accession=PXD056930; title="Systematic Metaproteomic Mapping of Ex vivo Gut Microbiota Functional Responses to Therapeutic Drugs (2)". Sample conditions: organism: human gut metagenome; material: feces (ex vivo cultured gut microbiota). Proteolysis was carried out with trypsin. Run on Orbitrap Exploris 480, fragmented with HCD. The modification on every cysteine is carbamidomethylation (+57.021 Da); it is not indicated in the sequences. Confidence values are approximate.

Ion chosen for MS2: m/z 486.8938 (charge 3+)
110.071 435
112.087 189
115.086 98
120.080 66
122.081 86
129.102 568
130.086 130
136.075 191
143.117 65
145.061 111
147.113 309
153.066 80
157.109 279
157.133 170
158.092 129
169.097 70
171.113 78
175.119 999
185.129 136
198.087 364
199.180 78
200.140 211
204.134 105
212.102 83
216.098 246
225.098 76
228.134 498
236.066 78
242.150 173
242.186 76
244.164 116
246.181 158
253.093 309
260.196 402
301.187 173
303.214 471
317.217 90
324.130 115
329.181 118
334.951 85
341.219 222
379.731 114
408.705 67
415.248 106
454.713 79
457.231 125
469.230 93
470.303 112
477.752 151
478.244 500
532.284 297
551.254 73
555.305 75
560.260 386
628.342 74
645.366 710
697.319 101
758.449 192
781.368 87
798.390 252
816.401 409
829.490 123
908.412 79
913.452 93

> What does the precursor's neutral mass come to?
Neutral mass: 1457.660 Da; formula: (m/z − 1.00728) × 3.

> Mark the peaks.
175.119 [y1] | 560.260 [y4] | 697.319 [y5] | 908.412 [y7] | 454.713 [y7++] | 253.093 [b2] | 324.130 [b3] | 551.254 [b5] | 157.109 [y1-H2O] | 158.092 [y1-NH3] | 236.066 [b2-NH3] | 225.098 [a2] | 110.071 [H immonium] | 112.087 [R-NH3 immonium]

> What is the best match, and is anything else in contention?
N(+0.98)HALNPNHPCQR
P(correct): 98%